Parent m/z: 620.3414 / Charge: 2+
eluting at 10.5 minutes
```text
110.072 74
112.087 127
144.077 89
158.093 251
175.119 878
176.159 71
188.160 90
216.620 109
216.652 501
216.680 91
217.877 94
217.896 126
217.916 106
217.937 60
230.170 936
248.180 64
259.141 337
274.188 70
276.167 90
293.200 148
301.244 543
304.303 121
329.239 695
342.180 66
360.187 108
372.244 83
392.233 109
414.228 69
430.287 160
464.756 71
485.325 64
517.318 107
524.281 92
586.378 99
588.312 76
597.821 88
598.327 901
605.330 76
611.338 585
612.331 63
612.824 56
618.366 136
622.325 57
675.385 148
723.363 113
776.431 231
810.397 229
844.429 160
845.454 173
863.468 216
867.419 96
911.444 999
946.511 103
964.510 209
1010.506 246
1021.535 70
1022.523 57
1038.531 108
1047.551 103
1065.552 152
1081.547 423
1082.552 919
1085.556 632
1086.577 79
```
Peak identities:
y1+ +R 175.119
y2+ +T 276.167
y7+ 723.363
y8+ +S 810.397
y9+ +T 911.444
b1+ +[TMT6plex]-V 329.239
b2+ +T 430.287
b3+ +S 517.318
b4+ +T 618.366
b5+ +G 675.385
b6+ +T 776.431
b7+ +S 863.468
b8+ +T 964.510
y1-NH3+ 158.093
y2-NH3+ 259.141
y3-NH3+ 360.187
b7-H2O+ 845.454
b8-H2O+ 946.511
b9-H2O+ 1047.551
a1+ 301.244
precursor-H2O++ 611.338
imm. R-NH3 112.087
tag ion 230.170
Hits:
1) [TMT6plex]-VTSTGTSTTR | very strong
Modified residues: a TMT 6/10/11-plex tag on the N-terminus
Molecular formula: C47[13C]4H91N14[15N]O20
Calculated monoisotopic mass: 1238.6669 Da
Explained intensity: 53%
Stretches of unproven order: none

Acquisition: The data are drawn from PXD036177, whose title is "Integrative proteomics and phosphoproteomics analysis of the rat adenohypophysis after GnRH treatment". Sample: Rattus norvegicus. Sample conditions: material: adenohypophysis; multiplexed conditions: negative control and GnRH (gonadorelin) treated. Proteins were subjected to digestion with trypsin. Mass spectrometer Q Exactive HF, fragmentation HCD.